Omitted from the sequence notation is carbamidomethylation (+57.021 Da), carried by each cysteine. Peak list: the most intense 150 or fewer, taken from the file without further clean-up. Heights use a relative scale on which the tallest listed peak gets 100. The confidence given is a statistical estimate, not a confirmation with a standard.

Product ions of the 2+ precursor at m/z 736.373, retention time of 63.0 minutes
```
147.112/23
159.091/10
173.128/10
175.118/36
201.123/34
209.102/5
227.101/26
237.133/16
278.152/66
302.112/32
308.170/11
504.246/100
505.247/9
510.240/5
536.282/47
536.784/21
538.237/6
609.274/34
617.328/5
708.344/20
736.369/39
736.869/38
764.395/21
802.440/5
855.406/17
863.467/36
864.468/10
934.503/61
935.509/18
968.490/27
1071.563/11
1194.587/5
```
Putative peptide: WDVHAVFLPEMK
Conf.: 99%
Alternative assignments: none close
PTMs: none
Elemental formula: C70H102N16O17S
Calculated mass: 1470.7330 Da
Matched intensity: 89%
Bond coverage: 9 of 11
Measured neutral mass: 1470.731 Da
Order not shown by the fragments: W1-D2, P9-E10
Interpreted peaks: y1 147.112, imm(W) 159.091, HA internal 209.102, PE internal 227.101, VH internal 237.133, y2 278.152, b2 302.112, VHA internal 308.170, y4 504.246, y4 iso1 505.247, a4 510.240, y9++ 536.282, y9++ iso1 536.784, b4 538.237, b5 609.274, y5 617.328, b6 708.344, precursor++ 736.369, precursor++ iso1 736.869, y6 764.395, b7 855.406, y7 863.467, y7 iso1 864.468, y8 934.503, y8 iso1 935.509, b8 968.490, y9 1071.563, b10 1194.587

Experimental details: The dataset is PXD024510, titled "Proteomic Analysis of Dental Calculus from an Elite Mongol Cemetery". The sample: organism: Homo sapiens; material: dental calculus (archaeological); extract: SP3 protein extraction, trypsin digest. Digestion protease: trypsin. Note that the instrument was Q Exactive.